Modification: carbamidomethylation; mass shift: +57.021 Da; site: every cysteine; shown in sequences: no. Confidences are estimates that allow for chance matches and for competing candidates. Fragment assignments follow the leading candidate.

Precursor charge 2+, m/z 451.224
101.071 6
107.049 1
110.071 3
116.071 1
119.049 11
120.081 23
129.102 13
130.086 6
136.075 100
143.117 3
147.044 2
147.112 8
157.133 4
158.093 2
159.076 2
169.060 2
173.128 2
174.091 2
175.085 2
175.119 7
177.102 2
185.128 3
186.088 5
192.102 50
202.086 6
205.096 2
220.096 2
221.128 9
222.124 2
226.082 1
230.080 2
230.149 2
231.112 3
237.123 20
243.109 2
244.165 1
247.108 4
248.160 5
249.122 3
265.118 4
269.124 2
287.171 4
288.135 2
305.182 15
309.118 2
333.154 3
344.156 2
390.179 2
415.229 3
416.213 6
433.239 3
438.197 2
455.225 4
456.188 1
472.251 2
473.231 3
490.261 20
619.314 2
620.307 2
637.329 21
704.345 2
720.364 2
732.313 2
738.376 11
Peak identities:
175.119 y1+ +R
637.329 y5+
738.376 y6+ +T
265.118 b2+ +YT
158.093 y1-NH3+
619.314 y5-H2O+
620.307 y5-NH3+
720.364 y6-H2O+
247.108 b2-H2O+
237.123 a2+
136.075 imm Y
Peptide candidates: {"YTEGIYR": "good"}
Modified residues: none
Elemental formula: C41H60N10O13
Calculated mass: 900.4341 Da
Order not shown by the fragments: E3-Y6

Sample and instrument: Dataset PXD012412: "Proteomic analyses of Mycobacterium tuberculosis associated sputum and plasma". Species in the dataset: Mycobacterium tuberculosis and Homo sapiens. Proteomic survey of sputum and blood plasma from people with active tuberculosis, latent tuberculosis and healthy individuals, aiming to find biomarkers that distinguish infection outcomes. The sample: extract: FASP tryptic digest. The enzyme used for digestion was trypsin. The measurements used Q Exactive as the mass spectrometer and HCD for fragmentation.